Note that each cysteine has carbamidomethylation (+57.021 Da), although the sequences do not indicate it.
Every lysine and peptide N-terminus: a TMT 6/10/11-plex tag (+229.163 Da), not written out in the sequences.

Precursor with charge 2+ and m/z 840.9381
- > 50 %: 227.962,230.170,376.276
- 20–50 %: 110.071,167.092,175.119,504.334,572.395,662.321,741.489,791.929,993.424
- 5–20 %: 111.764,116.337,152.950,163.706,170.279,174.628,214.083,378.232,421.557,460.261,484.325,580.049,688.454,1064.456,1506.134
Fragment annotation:
376.276: y1 +K
504.334: y2 +Q
688.454: y4 +AI
460.261: b2 +TE
662.321: b4 +SD
993.424: b7 +SED
1064.456: b8 +A
230.170: cleaved tag
ID: TESDSEDAIQK
Posterior probability: 99%
Modifications: only the fixed ones | Chemical formula: C64[13C]8H119N15[15N]2O28 | Theoretical neutral mass: 1679.8620 Da | Error: -0.2 ppm | Matched intensity: 40% | Cleavages seen: 6 of 10 | From protein: Protein sex-lethal (ssx, O76876) | Observed mass: 1679.862 Da | Residues the ladder does not order: T1-E2, S3-D4, S5-D7

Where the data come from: Source species: Drosophila melanogaster. Recorded for this sample: material: embryos; time: 18-24 h after egg laying; extract: anti-HA immunoprecipitation; mixed conditions: BRWD3-HA IP and Oregon-R control IP, 3 replicates each. Proteins were proteolysed with trypsin. Mass spectrometer: Orbitrap Fusion. Fragmentation method: HCD.